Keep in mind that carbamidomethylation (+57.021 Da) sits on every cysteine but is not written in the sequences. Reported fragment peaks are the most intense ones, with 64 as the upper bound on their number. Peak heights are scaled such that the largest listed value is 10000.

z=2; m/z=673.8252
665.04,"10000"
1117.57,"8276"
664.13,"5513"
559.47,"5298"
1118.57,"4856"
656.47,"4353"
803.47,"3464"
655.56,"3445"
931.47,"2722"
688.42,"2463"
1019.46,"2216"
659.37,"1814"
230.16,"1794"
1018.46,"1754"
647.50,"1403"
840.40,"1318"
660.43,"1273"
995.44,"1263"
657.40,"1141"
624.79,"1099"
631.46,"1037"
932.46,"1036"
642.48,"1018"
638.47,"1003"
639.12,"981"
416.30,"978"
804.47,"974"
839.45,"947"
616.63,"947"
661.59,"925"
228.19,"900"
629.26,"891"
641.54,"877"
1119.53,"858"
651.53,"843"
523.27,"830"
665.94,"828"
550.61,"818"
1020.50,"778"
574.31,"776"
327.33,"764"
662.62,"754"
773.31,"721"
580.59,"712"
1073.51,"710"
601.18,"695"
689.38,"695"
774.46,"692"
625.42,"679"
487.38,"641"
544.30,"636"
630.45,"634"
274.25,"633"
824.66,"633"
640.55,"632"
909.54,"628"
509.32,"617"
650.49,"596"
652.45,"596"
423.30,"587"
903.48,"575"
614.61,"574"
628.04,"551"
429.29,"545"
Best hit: TQWQDGGSNVVR
Confidence: 0.99
Modifications: none
Elemental formula: C56H87N19O20
Monoisotopic mass: 1345.6375 Da
Error: -1.2 ppm
Bonds covered: 8 of 11
Neutral mass: 1345.636 Da
Residues the ladder does not order: T1-Q2, N9-V10, V11-R12
Fragment assignments: 665.04 -> p-H2O^2, 1117.57 -> y10, 559.47 -> y10^2, 1118.57 -> y10 iso1, 803.47 -> y8, 931.47 -> y9, 688.42 -> y7, 659.37 -> b5, 230.16 -> b2, 631.46 -> y6, 932.46 -> y9 iso1, 416.30 -> b3, 804.47 -> y8 iso1, 574.31 -> y5, 773.31 -> b7, 1073.51 -> b10, 689.38 -> y7 iso1, 487.38 -> y4, 544.30 -> b4, 274.25 -> y2

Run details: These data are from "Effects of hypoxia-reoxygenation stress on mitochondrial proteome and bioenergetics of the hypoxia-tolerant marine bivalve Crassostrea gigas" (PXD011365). The sample under study is from Magallana gigas. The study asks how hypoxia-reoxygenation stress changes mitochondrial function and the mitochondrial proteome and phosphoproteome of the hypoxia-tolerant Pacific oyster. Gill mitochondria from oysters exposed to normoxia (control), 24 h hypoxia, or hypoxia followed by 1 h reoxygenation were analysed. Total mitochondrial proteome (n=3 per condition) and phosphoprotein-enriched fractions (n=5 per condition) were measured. Sample conditions: material: gill mitochondria; extract: phosphoprotein-enriched mitochondrial proteins. Proteolysis: trypsin. Fragmented using CID. Fragment m/z values are accurate only to about 0.5.